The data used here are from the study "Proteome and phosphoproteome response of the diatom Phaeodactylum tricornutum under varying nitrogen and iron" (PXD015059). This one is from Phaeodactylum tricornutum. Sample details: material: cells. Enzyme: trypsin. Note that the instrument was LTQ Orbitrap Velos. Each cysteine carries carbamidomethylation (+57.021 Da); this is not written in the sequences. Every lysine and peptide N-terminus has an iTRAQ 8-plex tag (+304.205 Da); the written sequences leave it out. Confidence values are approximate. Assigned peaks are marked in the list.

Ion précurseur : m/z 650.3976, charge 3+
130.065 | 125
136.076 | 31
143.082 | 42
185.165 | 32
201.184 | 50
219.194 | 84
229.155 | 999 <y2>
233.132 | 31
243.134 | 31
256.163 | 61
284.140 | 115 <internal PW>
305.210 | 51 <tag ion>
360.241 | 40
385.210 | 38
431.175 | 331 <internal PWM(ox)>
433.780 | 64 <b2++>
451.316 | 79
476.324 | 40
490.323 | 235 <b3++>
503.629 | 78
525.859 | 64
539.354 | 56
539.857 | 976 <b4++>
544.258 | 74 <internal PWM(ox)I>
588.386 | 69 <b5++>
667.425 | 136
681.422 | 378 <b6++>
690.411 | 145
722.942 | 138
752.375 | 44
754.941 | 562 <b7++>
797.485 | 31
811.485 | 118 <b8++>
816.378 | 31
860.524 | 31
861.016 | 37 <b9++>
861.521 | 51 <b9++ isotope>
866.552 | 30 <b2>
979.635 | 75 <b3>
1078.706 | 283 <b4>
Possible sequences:
  EKIVPWM(ox)IVPL: 98%
Modifications: oxidation on M7; Elemental formula: C79[13C]14H153N19[15N]2O21S; Monoisotopic mass: 1948.1681 Da; Error: +1.5 ppm; Matched intensity: 76%; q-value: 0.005; Neutral mass: 1948.171 Da; Residues the ladder does not order: E1-K2, P10-L11